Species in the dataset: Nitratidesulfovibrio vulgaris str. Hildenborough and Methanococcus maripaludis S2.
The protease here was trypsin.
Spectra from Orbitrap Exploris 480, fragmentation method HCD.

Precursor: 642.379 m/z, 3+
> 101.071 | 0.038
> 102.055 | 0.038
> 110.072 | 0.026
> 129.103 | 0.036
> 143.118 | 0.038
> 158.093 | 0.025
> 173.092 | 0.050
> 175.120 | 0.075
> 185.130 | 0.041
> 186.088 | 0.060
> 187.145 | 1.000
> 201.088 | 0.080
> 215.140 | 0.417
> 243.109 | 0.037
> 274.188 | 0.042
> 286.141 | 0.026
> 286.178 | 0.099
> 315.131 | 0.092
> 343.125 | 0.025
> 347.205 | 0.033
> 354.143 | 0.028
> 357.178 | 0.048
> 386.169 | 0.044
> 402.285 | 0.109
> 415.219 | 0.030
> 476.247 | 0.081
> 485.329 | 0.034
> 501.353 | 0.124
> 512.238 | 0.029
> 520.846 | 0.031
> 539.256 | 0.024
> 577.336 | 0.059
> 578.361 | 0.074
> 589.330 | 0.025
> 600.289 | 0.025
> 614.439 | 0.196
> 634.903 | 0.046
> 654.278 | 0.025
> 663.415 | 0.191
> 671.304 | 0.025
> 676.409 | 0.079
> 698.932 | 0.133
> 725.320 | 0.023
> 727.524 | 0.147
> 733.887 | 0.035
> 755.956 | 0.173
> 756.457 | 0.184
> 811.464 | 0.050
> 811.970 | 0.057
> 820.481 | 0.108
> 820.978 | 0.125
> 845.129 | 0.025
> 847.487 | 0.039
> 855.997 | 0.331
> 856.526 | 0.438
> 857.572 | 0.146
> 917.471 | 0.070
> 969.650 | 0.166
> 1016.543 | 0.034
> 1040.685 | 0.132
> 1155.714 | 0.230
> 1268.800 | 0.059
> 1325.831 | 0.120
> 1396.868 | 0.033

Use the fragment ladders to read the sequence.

Taking the precursor at m/z 642.379 with its charge of 3+, we get a neutral mass of 1924.115 Da.

With water plus a proton (19.018) as the starting point, the y ladder from the C-terminus reads:
y1 175.120: +156.102 = R
y2 274.188: +99.068 = V
y3 402.285: +128.097 = K
y4 501.353: +99.068 = V
y5 614.439: +113.086 = L/I
y6 727.524: +113.085 = L/I
y8 969.650: +242.126 = perhaps E + L/I, or K + N (order unknown)
y9 1040.685: +71.035 = A
y10 1155.714: +115.029 = D
y11 1268.800: +113.086 = L/I
y12 1325.831: +57.031 = G
y13 1396.868: +71.037 = A
From: last y ion; to: whole peptide (MH+); difference: 528.25 = a gap that this step does not resolve

In the b series, reading runs from the N-terminus and begins at a proton (1.007):
b2 215.140: +214.133 = perhaps L/I + T (order unknown)
b3 286.178: +71.038 = A
b4 415.219: +129.041 = E

Between the cleavages of b 415.219 and y 1396.868, by the precursor mass: 114.04 = N

Combined: [214.133 Da]AENAGLDA[242.126 Da]LLVKVR. These steps give only the mass of each gap. L = Leu or Ile.

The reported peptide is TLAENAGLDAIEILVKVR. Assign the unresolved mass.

TL weighs 214.132, for the gap of 214.133.
IE weighs 242.127, for the gap of 242.126.
The whole peptide comes to 1924.099 Da, against 1924.115 measured.

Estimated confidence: 99%
Fragment ions: y1 at 175.120 | y2 at 274.188 | y3 at 402.285 | y4 at 501.353 | y5 at 614.439 | y6 at 727.524 | y8 at 969.650 | y8(2+) at 485.329 | y9 at 1040.685 | y9(2+) at 520.846 | y10 at 1155.714 | y10(2+) at 578.361 | y11 at 1268.800 | y11(2+) at 634.903 | y12 at 1325.831 | y12(2+) at 663.415 | y13 at 1396.868 | y13(2+) at 698.932 | y14(2+) at 755.956 | y15(2+) at 820.481 | y16(2+) at 855.997 | b2 at 215.140 | b3 at 286.178 | b4 at 415.219 | y1-NH3 at 158.093 | y15-H2O(2+) at 811.464 | y15-NH3(2+) at 811.970 | y16-NH3(2+) at 847.487 | b5-NH3 at 512.238 | a2 at 187.145 | int(AE-CO) at 173.092 | int(LA) at 185.130 | int(NA) at 186.088 | int(AE) at 201.088 | int(NAG) at 243.109 | int(GLD) at 286.141 | int(AEN) at 315.131 | int(AGLD) at 357.178 | int(AENA) at 386.169 | E immonium at 102.055 | y14(2+) 13C at 756.457 | y15(2+) 13C at 820.978
Likely interfering peptide: KATYLVPGGGTKELLTILEAHVAQEIETAR, 5+, precursor 642.56. Ions: y3 at 347.205 | y4 at 476.247 | b5 at 577.336 | y5 at 589.330 | b6 at 676.409 | y8 at 917.471 | y9 at 1016.543